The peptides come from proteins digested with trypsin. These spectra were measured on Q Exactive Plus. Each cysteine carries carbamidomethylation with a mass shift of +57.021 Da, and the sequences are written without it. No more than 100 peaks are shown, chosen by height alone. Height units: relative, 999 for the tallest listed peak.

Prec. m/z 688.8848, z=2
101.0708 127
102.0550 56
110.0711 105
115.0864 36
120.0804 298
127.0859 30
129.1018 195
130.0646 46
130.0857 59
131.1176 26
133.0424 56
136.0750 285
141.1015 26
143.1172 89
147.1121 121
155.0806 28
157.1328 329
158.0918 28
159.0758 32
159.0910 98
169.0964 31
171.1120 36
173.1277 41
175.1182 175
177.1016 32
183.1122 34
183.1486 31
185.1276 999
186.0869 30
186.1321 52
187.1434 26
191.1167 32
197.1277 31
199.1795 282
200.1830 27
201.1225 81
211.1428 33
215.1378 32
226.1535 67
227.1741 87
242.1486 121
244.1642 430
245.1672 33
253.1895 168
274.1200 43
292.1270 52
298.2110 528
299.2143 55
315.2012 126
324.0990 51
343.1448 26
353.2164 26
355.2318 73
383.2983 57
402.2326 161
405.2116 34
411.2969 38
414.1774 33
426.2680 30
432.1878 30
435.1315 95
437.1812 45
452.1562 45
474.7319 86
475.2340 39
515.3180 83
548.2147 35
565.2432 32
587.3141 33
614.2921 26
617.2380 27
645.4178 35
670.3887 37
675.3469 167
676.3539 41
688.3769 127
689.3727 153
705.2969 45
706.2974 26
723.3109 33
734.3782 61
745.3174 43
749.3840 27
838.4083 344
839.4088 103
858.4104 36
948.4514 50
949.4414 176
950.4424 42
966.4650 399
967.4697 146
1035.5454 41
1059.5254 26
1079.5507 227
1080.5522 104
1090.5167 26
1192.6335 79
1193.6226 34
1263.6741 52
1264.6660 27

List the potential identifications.
IALIQYCLSAPK - very high, 99%

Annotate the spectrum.
y1 147.1121 | y2 244.1642 | y3 315.2012 | y4 402.2326 | y5 515.3180 | y6 675.3469 | y7 838.4083 | y8 966.4650 | y9 1079.5507 | y10 1192.6335 | y11 1263.6741 | b2 185.1276 | b3 298.2110 | b4 411.2969 | y1-H2O 129.1018 | y1-NH3 130.0857 | y2-H2O 226.1535 | y8-H2O 948.4514 | y8-NH3 949.4414 | y8-H2O^2 474.7319 | a2 157.1328 | a4 383.2983 | internal AP-CO 141.1015 | internal SA 159.0758 | internal AP 169.0964 | internal LS-CO 173.1277 | internal LS-H2O 183.1122 | internal LI-CO 199.1795 | internal LS 201.1225 | internal LI 227.1741 | internal IQ 242.1486 | internal CL 274.1200 | internal QY 292.1270 | internal YC 324.0990 | internal LIQ 355.2318 | internal IQY 405.2116 | internal ALIQ 426.2680 | internal CLSA 432.1878 | internal YCL 437.1812 | internal QYC 452.1562 | internal IQYC 565.2432 | imm Q 101.0708 | imm C(cam) 133.0424 | imm Y 136.0750 | b2 M+1 186.1321 | internal LI-CO M+1 200.1830 | y2 M+1 245.1672 | b3 M+1 299.2143 | y8-H2O^2 M+1 475.2340 | y6 M+1 676.3539 | y7 M+1 839.4088 | y8-NH3 M+1 950.4424 | y8 M+1 967.4697 | y9 M+1 1080.5522

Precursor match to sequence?
Since the calculated m/z is 688.8840, the error works out to +1.2 ppm.

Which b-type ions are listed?
b2, b3 and b4.